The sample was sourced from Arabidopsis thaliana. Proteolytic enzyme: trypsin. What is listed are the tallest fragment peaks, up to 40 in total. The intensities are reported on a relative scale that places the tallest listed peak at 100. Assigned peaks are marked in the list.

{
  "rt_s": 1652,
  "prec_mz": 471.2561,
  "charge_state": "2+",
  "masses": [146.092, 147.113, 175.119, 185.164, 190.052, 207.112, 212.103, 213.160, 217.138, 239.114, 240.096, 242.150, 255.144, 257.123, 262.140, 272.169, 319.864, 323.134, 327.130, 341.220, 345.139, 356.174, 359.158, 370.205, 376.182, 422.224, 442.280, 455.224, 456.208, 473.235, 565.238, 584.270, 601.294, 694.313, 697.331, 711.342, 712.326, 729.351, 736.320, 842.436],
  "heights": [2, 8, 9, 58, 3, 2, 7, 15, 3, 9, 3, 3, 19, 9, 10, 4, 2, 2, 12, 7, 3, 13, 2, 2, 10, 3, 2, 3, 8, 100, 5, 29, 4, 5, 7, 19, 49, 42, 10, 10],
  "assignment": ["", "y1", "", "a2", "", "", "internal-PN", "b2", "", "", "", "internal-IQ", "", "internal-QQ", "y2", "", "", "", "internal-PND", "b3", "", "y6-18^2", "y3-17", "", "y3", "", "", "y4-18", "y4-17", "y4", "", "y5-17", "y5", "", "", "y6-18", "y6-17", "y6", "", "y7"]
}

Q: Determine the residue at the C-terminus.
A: K, lysine.

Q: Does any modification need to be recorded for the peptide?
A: No modification to report.

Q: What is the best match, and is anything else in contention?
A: VIQQPNDK
Match confidence: 99%

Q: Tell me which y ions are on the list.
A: y1, y2, y3, y4, y5, y6 and y7.